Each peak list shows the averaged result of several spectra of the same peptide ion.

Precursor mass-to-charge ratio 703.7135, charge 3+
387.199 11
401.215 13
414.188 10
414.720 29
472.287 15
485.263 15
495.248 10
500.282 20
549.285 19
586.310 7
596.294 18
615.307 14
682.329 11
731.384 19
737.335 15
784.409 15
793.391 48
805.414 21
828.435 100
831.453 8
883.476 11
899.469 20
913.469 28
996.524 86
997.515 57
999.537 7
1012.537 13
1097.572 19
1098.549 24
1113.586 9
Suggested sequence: VMVGLPTTGGVTPAPAAEAELK
ID confidence: fairly high, 90%
Modified residues: none; Elemental formula: C93H157N23O30S; Calculated mass: 2108.1187 Da; Bonds covered: 8 of 21
Explained peaks:
b(4)	387.199
int. MVGL	401.215
int. PTTGG	414.188
y(8) 2+	414.720
a(5)	472.287
b(5)	500.282
y(11) 2+	549.285
y(7)	731.384
y(17) 2+	805.414
y(8)	828.435
y(9)	899.469
b(10)	913.469
y(10)	996.524
y(10) isotope	997.515
b(11)	1012.537
y(11)	1097.572
b(12)	1113.586

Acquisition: Species sampled: Zea mays. Which fragmentation method? CID.